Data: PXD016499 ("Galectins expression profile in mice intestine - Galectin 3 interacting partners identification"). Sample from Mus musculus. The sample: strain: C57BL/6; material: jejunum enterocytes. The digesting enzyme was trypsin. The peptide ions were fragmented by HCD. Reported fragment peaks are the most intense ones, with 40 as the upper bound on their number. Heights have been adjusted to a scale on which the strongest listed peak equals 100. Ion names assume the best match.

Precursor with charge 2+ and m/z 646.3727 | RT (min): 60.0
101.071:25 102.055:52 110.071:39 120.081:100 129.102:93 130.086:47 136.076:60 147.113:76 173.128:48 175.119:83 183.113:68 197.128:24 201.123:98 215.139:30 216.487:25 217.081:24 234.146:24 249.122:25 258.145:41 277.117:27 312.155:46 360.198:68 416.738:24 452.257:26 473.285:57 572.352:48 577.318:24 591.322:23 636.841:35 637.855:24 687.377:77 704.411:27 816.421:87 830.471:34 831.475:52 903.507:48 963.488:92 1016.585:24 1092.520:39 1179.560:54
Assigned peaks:
101.071 → Q immonium
102.055 → E immonium
120.081 → F immonium
129.102 → y(1)-H2O
130.086 → y(1)-NH3
147.113 → y(1)
258.145 → y(2)-H2O
416.738 → b(7)++
452.257 → b(8)++
591.322 → b(5)
637.855 → precursor-NH3++
687.377 → b(6)-NH3
704.411 → b(6)
903.507 → b(8)
1016.585 → b(9)
Assignment: RFSSLLQALEK
Estimated confidence: confident, 99%
Modifications: none
Molecular formula: C58H98N16O17
Calculated monoisotopic mass: 1290.7296 Da
Error: +1.0 ppm
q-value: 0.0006
Protein: E3 ubiquitin-protein ligase TRIM65 (Trim65, Q8BFW4)
Location: 185-195
Taxon: Mus musculus
Measured neutral mass: 1290.731 Da
Likely also present: ISEFEDVIGQR [z=2] - y(1) 175.119, b(2) 201.123, y(3) 360.198, y(4) 473.285, y(5) 572.352, y(7) 816.421, y(8) 963.488, y(10) 1179.560